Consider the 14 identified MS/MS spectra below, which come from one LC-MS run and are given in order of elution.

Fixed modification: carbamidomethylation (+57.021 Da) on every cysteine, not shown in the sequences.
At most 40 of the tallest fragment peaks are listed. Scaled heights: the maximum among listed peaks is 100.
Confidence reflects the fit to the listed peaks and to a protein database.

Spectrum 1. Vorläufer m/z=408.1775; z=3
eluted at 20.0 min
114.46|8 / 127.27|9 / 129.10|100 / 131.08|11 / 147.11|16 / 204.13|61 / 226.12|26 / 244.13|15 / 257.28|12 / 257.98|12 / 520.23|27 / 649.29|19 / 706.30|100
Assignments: y1 = 147.11 | y2 = 204.13 | y5 = 520.23 | y6 = 649.29 | y7 = 706.30 | y1-H2O = 129.10 | a2 = 131.08 | DK internal = 244.13
Peptide candidates:
* TGDDKGESNDGK (fairly confident)
Error: -0.2 ppm
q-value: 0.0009

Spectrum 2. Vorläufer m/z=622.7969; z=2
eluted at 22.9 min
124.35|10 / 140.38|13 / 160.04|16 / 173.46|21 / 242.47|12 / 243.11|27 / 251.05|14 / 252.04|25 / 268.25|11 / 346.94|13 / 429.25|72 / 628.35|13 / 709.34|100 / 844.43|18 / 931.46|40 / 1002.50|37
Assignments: y4 = 429.25 | y6 = 628.35 | y8 = 844.43 | y9 = 931.46 | y10 = 1002.50 | b2 = 243.11
Peptide candidates:
* NQASSEAQPGQK (fairly confident)
Error: -0.0 ppm
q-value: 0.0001

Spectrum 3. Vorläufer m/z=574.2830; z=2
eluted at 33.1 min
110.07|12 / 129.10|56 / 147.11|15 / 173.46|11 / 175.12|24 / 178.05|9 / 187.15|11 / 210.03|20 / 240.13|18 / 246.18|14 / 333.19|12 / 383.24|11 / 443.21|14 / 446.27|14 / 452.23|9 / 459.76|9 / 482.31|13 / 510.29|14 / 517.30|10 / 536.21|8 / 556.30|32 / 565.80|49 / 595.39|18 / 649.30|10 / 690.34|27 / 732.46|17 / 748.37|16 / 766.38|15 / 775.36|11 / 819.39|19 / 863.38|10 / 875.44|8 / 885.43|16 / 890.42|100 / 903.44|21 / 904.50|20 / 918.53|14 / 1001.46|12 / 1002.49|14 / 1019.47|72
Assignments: y1 = 175.12 | y3 = 333.19 | y4 = 446.27 | y6 = 690.34 | y7 = 819.39 | y8 = 890.42 | y9 = 1019.47 | y9-H2O = 1001.46 | b2-H2O = 240.13
Peptide candidates:
* KEAEDELSAR (confident)
Error: -0.2 ppm
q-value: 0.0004

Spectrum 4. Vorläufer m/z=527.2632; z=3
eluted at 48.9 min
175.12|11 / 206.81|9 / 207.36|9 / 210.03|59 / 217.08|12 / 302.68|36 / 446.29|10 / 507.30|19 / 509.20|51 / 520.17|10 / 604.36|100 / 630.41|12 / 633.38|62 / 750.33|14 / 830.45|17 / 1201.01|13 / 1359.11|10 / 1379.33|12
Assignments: y1 = 175.12 | y4 = 507.30 | y5 = 604.36 | y5++ = 302.68 | y7 = 830.45 | b2 = 217.08 | b6 = 750.33
Peptide candidates:
* TDFKEEPEPGFKR (fairly confident)
Error: -0.0 ppm
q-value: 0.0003

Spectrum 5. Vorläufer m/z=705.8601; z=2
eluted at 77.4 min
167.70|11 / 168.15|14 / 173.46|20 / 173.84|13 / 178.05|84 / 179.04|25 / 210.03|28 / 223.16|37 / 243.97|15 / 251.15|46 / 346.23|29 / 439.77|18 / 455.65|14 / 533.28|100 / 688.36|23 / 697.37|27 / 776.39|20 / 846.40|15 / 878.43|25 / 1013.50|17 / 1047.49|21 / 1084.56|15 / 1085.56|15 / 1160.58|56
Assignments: y4 = 533.28 | y7 = 846.40 | y9 = 1047.49 | y10 = 1160.58 | b2 = 251.15 | b8 = 878.43 | b3-H2O = 346.23 | a2 = 223.16
Peptide candidates:
* HLLNSPTDPFNR (fairly confident)
Error: +0.3 ppm
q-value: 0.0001

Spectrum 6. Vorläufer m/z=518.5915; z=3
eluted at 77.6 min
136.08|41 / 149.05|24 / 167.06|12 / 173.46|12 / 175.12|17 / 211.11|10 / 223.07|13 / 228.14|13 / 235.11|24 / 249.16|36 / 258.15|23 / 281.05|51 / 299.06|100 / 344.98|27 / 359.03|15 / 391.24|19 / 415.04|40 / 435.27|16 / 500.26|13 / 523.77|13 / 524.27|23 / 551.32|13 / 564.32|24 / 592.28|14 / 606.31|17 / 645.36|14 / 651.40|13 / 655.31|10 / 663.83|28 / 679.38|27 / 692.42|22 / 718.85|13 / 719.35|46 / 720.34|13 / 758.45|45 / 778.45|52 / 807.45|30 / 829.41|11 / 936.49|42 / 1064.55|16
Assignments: y1 = 175.12 | y3 = 435.27 | y4 = 564.32 | y5 = 692.42 | y6 = 807.45 | y7 = 936.49 | y8 = 1064.55 | y9++ = 606.31 | y10++ = 663.83 | b2 = 228.14 | y8-H2O++ = 523.77 | y8-NH3++ = 524.27 | y10-NH3++ = 655.31 | y11-H2O++ = 718.85 | y11-NH3++ = 719.35 | b2-NH3 = 211.11
Peptide candidates:
* VQDFQEDKELFR (confident)
Error: +0.3 ppm
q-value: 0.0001

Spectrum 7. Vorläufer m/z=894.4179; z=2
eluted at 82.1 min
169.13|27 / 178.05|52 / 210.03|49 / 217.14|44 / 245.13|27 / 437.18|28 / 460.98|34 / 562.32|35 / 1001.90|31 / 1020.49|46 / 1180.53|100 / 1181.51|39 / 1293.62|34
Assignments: y5 = 562.32 | y9 = 1020.49 | y10 = 1180.53 | y11 = 1293.62 | b2 = 245.13 | a2 = 217.14 | YIC internal = 437.18
Peptide candidates:
* IMSYICSQQDTLSNK (fairly confident)
Error: -1.0 ppm
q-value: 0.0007

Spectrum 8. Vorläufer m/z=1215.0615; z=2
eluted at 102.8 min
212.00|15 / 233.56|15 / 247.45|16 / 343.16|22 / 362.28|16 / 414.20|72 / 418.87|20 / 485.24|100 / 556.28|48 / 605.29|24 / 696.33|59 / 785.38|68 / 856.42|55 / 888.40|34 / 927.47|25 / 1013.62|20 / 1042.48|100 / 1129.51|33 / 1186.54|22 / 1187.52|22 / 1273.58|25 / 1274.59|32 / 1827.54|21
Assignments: y7 = 605.29 | y10 = 888.40 | y12 = 1042.48 | y13 = 1129.51 | y14 = 1186.54 | y15 = 1273.58 | b4 = 343.16 | b5 = 414.20 | b6 = 485.24 | b7 = 556.28 | b10 = 785.38 | b11 = 856.42 | b12 = 927.47 | b9-H2O = 696.33 | y15 isotope = 1274.59
Peptide candidates:
* [+42.0106]-AASAAAASAAAASAASGSPGPGEGSAGGEK (fairly confident)
Error: -0.7 ppm
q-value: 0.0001

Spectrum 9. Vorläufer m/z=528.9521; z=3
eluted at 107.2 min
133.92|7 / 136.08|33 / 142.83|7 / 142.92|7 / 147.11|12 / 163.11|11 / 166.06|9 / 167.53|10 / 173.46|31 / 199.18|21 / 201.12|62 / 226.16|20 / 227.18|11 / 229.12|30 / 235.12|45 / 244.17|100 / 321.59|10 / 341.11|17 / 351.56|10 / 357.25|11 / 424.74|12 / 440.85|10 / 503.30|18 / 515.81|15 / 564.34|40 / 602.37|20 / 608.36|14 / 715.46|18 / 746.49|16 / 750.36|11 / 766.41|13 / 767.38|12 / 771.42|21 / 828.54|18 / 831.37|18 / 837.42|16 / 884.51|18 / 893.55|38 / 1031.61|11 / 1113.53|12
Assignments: y1 = 147.11 | y2 = 244.17 | y3 = 357.25 | y6 = 746.49 | y7 = 893.55 | y8++ = 515.81 | y9++ = 564.34 | b2 = 229.12 | y2-H2O = 226.16 | a2 = 201.12 | II-CO internal = 199.18 | II internal = 227.18 | PH internal = 235.12 | PHFII internal = 608.36 | PHFIIY internal = 771.42 | Imm-Y = 136.08
Peptide candidates:
* VENDPHFIIYLPK (confident)
Error: -0.2 ppm
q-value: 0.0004

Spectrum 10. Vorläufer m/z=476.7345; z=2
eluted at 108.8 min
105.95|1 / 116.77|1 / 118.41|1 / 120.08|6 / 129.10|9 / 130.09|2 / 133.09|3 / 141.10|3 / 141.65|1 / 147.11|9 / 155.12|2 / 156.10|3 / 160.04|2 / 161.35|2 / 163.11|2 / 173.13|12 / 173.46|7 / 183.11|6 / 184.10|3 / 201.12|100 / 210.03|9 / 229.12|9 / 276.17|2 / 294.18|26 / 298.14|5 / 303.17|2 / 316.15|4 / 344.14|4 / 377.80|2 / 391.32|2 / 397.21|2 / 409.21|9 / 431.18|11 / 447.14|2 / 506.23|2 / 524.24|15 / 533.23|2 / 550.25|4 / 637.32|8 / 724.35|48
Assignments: y1 = 147.11 | y2 = 294.18 | y3 = 409.21 | y4 = 524.24 | y5 = 637.32 | y6 = 724.35 | b2 = 229.12 | b3 = 316.15 | y1-H2O = 129.10 | y1-NH3 = 130.09 | y2-H2O = 276.17 | y4-H2O = 506.23 | b3-H2O = 298.14 | a2 = 201.12 | LDD internal = 344.14 | SLDD internal = 431.18 | Imm-F = 120.08
Peptide candidates:
* DLSLDDFK (confident)
Error: -0.5 ppm
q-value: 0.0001

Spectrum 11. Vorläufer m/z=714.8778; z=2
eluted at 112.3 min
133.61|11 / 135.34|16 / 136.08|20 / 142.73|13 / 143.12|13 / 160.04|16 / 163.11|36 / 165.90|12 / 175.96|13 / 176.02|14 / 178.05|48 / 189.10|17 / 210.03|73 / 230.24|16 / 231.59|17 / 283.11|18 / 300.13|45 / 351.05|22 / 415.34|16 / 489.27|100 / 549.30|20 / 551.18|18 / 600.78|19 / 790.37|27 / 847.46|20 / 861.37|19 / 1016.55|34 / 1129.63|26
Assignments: y5 = 489.27 | y9 = 1016.55 | y10 = 1129.63 | b3 = 300.13 | b3-NH3 = 283.11
Peptide candidates:
* NGQILLWDPSTGK (fairly confident)
Error: +0.1 ppm
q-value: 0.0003

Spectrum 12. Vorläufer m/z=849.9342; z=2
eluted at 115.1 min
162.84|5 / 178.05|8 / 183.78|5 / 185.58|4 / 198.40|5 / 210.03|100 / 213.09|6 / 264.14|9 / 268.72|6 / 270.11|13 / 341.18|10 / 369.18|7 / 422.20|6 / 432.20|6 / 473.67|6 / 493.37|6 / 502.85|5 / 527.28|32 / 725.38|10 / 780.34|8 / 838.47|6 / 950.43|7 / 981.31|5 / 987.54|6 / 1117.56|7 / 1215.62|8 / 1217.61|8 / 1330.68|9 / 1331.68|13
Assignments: y5 = 527.28 | y7 = 725.38 | y8 = 838.47 | y11 = 1217.61 | y12 = 1330.68 | b2 = 213.09 | b3 = 270.11 | b4 = 369.18 | a4 = 341.18 | y12 isotope = 1331.68
Peptide candidates:
* DPGVITYDLPTPPGEK (fairly confident)
Error: +1.5 ppm
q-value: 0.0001

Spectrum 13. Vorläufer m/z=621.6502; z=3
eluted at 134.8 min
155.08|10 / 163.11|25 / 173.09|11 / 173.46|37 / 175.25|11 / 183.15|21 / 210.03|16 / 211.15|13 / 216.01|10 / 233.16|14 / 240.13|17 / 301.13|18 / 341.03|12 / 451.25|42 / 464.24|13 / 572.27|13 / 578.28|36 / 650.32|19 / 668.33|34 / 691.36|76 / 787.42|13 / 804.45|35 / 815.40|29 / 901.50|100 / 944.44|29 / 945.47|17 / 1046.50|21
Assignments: y3 = 464.24 | y4 = 578.28 | y5 = 691.36 | y6 = 804.45 | y7 = 901.50 | y7++ = 451.25 | y6-NH3 = 787.42 | b6-H2O = 668.33 | b7-H2O = 815.40 | b8-H2O = 944.44 | a2 = 173.09 | PL-CO internal = 183.15 | PL internal = 211.15 | NW internal = 301.13
Peptide candidates:
* EAVEKEFEPLLNWMK (fairly confident)
Error: +0.2 ppm
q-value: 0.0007

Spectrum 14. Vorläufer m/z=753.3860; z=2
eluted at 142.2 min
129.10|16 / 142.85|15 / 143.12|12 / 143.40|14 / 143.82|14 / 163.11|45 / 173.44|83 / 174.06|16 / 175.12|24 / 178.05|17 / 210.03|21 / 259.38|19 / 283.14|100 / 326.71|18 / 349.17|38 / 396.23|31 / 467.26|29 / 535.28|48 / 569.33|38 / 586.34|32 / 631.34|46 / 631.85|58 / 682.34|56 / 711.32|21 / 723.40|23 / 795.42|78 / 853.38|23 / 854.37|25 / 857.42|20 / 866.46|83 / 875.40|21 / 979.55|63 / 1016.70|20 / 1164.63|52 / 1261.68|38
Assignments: y3 = 349.17 | y5 = 535.28 | y6 = 682.34 | y7 = 795.42 | y8 = 866.46 | y9 = 979.55 | y11 = 1164.63 | y12 = 1261.68 | y12++ = 631.34 | b1 = 174.06 | y1-H2O = 129.10 | PGQ internal = 283.14 | PGQL internal = 396.23 | PGQLA internal = 467.26 | y12++ isotope = 631.85
Peptide candidates:
* [+42.0106]-MAPGQLALFSVSDK (confident)
Error: -1.4 ppm
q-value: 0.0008

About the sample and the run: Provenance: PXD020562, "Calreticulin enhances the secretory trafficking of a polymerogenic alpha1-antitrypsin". The biological source of the sample is Homo sapiens. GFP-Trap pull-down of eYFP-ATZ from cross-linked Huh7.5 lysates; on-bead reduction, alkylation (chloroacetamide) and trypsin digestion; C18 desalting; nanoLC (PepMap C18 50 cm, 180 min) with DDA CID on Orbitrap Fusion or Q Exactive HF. Recorded for this sample: strain: Huh7.5; material: hepatoma cells; treatment: transfected with eYFP-ATZ; extract: GFP-Trap pull-down of eYFP-ATZ. Digestion enzyme: trypsin. The technique used to fragment the peptides was HCD.